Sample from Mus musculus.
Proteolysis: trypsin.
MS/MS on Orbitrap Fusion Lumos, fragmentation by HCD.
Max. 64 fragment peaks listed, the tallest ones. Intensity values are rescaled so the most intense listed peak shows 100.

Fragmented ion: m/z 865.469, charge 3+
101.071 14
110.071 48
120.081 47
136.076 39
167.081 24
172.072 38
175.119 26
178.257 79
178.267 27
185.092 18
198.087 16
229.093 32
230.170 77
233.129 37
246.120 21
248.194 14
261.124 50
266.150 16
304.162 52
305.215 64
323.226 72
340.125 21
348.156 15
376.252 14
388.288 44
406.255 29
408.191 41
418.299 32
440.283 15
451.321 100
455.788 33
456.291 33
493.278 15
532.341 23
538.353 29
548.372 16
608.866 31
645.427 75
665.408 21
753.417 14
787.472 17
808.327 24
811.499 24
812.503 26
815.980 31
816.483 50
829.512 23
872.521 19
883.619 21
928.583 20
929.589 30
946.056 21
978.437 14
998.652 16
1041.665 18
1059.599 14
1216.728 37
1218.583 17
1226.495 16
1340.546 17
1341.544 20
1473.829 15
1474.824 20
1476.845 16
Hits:
  NGGQSPYFIGMLISMDK(+304.21)K(+304.21) 99%
Modified residues: a TMTpro tag on K17 and a TMTpro tag on K18 | Formula: C104[13C]14H190N24[15N]4O32S2 | Intensity explained: 35% | Cleavages seen: 11 of 17 | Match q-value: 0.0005 | Protein: Macrophage mannose receptor 1 (Mrc1, Q61830) | Location: 854-871 | Protein's organism: Mus musculus
Assigned peaks: {"101.071": "imm Q", "120.081": "imm F", "136.076": "imm Y", "172.072": "b2", "229.093": "b3", "305.215": "cleaved tag", "340.125": "b4-NH3", "348.156": "internal-SPY", "408.191": "internal-PYF", "451.321": "y1", "608.866": "y5^2+", "665.408": "y6^2+", "787.472": "y8^2+", "815.980": "y9^2+", "816.483": "y9^2+ iso1", "872.521": "y10^2+", "883.619": "y2", "946.056": "y11^2+", "998.652": "y3", "1216.728": "y5"}